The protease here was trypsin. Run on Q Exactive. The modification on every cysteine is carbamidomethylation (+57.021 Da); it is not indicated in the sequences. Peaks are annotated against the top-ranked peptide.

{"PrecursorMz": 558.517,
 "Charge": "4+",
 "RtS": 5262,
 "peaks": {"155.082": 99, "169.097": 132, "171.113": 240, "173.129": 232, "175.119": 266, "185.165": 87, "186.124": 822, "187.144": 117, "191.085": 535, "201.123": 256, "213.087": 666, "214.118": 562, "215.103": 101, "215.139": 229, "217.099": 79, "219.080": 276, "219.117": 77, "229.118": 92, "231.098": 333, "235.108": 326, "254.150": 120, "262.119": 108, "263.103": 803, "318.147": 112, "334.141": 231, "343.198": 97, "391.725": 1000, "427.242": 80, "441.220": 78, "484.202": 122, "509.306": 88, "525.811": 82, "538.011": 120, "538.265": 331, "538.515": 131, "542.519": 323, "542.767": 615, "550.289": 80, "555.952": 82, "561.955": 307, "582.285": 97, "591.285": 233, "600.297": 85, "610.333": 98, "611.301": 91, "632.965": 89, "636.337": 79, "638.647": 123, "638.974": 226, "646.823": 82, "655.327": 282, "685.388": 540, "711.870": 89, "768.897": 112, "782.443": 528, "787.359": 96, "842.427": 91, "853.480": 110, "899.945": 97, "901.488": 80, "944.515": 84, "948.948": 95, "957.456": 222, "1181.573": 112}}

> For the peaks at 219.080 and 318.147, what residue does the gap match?
Difference 99.067, in line with valine (V) (residue mass 99.068).

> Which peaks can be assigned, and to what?
y4+ 509.306; y9+ 1181.573; y9++ 591.285; y10++ 655.327; y11++ 711.870; y12++ 768.897; y13++ 842.427; y13+++ 561.955; y14++ 899.945; y14+++ 600.297; y15++ 957.456; y15+++ 638.647; b2+ 219.080; b3+ 318.147; y9-H2O++ 582.285; y10-NH3++ 646.823; y15-NH3++ 948.948; b2-CH4SO+ 155.082; b3-CH4SO+ 254.150; b5-CH4SO+ 484.202; a2+ 191.085; precursor-CH4SO++++ 542.519; precursor-CH4SO++++ iso1 542.767

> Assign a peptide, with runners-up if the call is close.
M[Oxidation]AVDDFNLKYENEHSFKK
Match confidence: confident
Could also be: none in contention

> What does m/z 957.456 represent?
m/z 957.456 is y15++: the last 15 residues (DDFNLKYENEHSFKK), charge 2+.

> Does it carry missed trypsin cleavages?
2 in total, after K9 and K17.

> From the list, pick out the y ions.
y4, y9, y10, y11, y12, y13, y14 and y15.